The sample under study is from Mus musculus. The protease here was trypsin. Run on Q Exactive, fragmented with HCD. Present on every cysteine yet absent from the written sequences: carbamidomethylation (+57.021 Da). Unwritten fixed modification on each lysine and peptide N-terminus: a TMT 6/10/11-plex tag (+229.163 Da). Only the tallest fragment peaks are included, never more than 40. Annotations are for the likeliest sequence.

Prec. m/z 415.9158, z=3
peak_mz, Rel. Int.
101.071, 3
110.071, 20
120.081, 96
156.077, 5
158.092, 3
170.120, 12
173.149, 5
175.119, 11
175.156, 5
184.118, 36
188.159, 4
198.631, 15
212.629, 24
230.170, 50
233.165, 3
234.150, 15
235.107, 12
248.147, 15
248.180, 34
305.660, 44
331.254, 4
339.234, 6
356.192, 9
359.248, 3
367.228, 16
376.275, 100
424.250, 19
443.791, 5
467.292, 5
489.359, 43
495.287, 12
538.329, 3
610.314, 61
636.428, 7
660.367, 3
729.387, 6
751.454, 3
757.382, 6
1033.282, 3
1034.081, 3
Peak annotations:
376.275 y1 +K
489.359 y2 +L
636.428 y3 +F
751.454 y4 +D
367.228 b1 +H
184.118 b1(2+)
424.250 b2 +G
212.629 b2(2+)
495.287 b3 +A
248.147 b3(2+)
610.314 b4 +D
305.660 b4(2+)
757.382 b5 +F
359.248 y1-NH3
339.234 a1
467.292 a3
729.387 a5
110.071 imm(H)
120.081 imm(F)
230.170 tag ion
Top candidate: HGADFLK
Posterior probability: 0.99
Formula: C52[13C]8H94N12[15N]2O14
Theoretical neutral mass: 1244.7283 Da
Explained intensity: 78%
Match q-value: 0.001
Protein: Phospholipase D1 (Pld1, Q9Z280)
Position in protein: 330-336
Protein's organism: Mus musculus
Order not fixed by the main ion series: none